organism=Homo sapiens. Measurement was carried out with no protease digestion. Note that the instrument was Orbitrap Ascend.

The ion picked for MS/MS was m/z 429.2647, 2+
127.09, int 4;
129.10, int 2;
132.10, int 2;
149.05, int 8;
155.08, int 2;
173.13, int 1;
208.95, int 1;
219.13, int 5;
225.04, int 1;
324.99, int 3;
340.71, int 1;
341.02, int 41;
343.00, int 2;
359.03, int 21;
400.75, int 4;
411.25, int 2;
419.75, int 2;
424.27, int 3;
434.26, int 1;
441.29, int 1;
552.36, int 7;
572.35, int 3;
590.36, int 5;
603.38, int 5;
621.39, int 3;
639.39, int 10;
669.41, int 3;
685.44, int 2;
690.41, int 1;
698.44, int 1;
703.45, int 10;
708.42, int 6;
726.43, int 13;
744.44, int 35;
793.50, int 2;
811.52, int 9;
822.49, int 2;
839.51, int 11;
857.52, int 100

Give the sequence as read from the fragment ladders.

With a charge of 2+, the precursor at m/z 429.2647 amounts to 856.515 Da as a neutral molecule.

Beginning at water plus a proton (19.018), read the y ions from the C-terminus:
y1 132.10: +113.08 = L/I
y2 219.13: +87.03 = S
y4 434.26: +215.13 = a gap consistent with K + S
y5 590.36: +156.10 = R
y6 703.45: +113.09 = L/I
Difference between MH+ and the last y ion: 154.07 = a gap consistent with G + P

b ladder (N-terminus first), start = proton (1.007):
b2 155.08: +154.07 = a gap consistent with G + P
b4 424.27: +269.19 = a gap consistent with L/I + R
b5 552.36: +128.09 = K
b6 639.39: +87.03 = S
b7 726.43: +87.04 = S
MH+ minus water minus the last b ion: 113.08 = L/I

Sequence with mass gaps: <gap 154.07>LRKSSL. L = Leu or Ile.

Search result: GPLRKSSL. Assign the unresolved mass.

GP accounts for the 154.07 gap (calc. 154.074).
Whole peptide: calculated 856.513 Da, measured 856.515.

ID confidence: 0.99
Matched peaks:
132.10  y1
219.13  y2
434.26  y4
590.36  y5
703.45  y6
400.75  y7(2+)
155.08  b2
424.27  b4
552.36  b5
639.39  b6
726.43  b7
572.35  y5-18
685.44  y6-18
621.39  b6-18
708.42  b7-18
127.09  a2
698.44  a7
857.52  parent
669.41  internal PLRKSS